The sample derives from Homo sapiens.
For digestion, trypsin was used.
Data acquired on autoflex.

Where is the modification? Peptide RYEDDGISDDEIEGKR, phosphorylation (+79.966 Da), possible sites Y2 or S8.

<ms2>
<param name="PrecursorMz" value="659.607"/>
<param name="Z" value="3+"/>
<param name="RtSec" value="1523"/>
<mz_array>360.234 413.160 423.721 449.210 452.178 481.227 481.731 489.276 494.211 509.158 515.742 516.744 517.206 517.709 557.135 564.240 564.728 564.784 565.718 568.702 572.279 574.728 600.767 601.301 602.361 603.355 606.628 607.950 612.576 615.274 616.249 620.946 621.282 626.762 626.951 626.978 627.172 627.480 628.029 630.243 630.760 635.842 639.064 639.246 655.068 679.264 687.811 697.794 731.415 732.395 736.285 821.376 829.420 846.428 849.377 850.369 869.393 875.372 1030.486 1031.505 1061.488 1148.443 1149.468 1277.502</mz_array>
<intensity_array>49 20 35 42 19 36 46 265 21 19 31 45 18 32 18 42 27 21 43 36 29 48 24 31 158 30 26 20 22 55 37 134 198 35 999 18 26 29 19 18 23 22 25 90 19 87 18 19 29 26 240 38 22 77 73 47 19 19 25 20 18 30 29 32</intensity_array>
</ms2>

S8 fits y10^2 at 621.282, b5 at 679.264 and b6 at 736.285; the alternative, Y2, fails to. The modification is placed on S8, which gives RYEDDGIS(+79.97)DDEIEGKR.

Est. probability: 0.99
Peak annotations:
360.234	y3
423.721	y7^2
449.210	b3
481.227	y8^2
489.276	y4
515.742	y9-H3PO4^2
517.206	b9-H3PO4^2
564.240	b4
564.728	y9^2
572.279	y10-H3PO4^2
574.728	b10-H3PO4^2
602.361	y5
621.282	y10^2
626.951	parent-H3PO4^3
639.246	b11-H3PO4^2
679.264	b5
731.415	y6
736.285	b6
821.376	a7
829.420	y7-NH3
846.428	y7
849.377	b7
1030.486	y9-H3PO4
1148.443	b10-H3PO4
1277.502	b11-H3PO4